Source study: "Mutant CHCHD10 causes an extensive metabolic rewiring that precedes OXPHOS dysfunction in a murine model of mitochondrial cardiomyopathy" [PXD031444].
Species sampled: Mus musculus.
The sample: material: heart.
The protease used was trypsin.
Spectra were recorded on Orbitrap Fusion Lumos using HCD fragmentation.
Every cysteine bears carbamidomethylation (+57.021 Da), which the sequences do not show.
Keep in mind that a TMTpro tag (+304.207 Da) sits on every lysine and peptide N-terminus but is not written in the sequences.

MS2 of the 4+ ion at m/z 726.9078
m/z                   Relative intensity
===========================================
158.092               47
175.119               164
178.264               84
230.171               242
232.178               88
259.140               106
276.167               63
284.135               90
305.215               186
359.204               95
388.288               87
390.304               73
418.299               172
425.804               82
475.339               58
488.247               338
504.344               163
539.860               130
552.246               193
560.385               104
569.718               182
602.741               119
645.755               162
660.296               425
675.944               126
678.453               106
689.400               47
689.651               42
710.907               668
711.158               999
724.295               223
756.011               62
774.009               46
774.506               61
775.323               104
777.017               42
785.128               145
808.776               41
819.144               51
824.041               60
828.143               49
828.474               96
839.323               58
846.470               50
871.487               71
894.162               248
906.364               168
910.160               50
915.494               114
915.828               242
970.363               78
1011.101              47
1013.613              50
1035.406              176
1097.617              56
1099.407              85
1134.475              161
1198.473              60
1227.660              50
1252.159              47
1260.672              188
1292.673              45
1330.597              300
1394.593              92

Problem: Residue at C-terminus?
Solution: Residue: arginine (R).

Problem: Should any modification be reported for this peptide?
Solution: Yes. Present: oxidation on M15.

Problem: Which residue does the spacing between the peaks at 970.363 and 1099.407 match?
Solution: A difference of 129.044 is observed; it matches glutamate (E), residue mass 129.043.

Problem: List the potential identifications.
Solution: IKVEKPVVEMDGDEM[+15.9949]TR
Confidence in the match: 0.99

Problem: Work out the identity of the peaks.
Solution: y1-NH3 at 158.092 | y1 at 175.119 | y2-NH3 at 259.140 | y2 at 276.167 | tag ion at 305.215 | y3-CH4SO at 359.204 | a1 at 390.304 | b1 at 418.299 | b2(2+) at 425.804 | b3(2+) at 475.339 | y4-CH4SO at 488.247 | b5(3+) at 504.344 | b4(2+) at 539.860 | y4 at 552.246 | b7(3+) at 569.718 | b8(3+) at 602.741 | b9(3+) at 645.755 | y6-CH4SO at 660.296 | prec-CH4SO(4+) at 710.907 | prec-CH4SO(4+) iso1 at 711.158 | y6 at 724.295 | b5(2+) at 756.011 | y7-CH4SO at 775.323 | b13(3+) at 785.128 | b14(3+) at 828.143 | b14(3+) iso1 at 828.474 | y7 at 839.323 | y8-CH4SO at 906.364 | y8 at 970.363 | y9-CH4SO at 1035.406 | y9 at 1099.407 | y10-CH4SO at 1134.475 | y10 at 1198.473 | y12-CH4SO at 1330.597 | y12 at 1394.593

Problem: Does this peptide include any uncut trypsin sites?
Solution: Yes, 1; the enzyme did not cut after K2.

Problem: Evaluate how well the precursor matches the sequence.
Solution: Theory gives m/z 726.9052; the error is then +3.5 ppm.

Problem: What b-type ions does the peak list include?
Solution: b1, b2, b3, b4, b5, b7, b8, b9, b13 and b14.

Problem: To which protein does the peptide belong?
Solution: Isocitrate dehydrogenase [NADP], mitochondrial (Idh2, P54071), residues 44 to 60.